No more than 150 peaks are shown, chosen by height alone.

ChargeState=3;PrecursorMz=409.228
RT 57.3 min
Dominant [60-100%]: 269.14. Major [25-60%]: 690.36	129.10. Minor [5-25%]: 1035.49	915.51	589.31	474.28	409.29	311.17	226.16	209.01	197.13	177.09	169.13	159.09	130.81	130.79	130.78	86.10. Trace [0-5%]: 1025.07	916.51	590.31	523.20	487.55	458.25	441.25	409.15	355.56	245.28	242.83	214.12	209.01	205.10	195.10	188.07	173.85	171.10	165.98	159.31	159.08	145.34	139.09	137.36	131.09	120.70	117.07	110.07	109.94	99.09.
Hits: {"PVNPKTDRLW": 0.99}
Elemental formula: C56H88N16O15
Intensity explained: 33%
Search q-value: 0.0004
Source protein: ATP-dependent RNA helicase DDX1 (DDX1, Q92499)
Position in protein: 447-456
Observed mass: 1224.662 Da
Order taken from the database: P1-V2, P4-K5, R8-L9
Assigned peaks:
- y1, 205.10
- y3, 474.28
- y4, 589.31
- y5, 690.36
- y7, 915.51
- y7(2+), 458.25
- b2, 197.13
- b3, 311.17
- a2, 169.13
- internal NPKT, 441.25
- immonium L/I, 86.10
- immonium W, 159.09
- y4 13C, 590.31
- y7 13C, 916.51

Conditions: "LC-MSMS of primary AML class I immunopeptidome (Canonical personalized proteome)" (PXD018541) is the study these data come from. This one is from Homo sapiens. Conditions of this sample: material: leukemic blasts; clinical group: acute myeloid leukemia; extract: MHC class I peptides. The experiment did not involve protease digestion of the sample. Acquisition instrument: Q Exactive HF.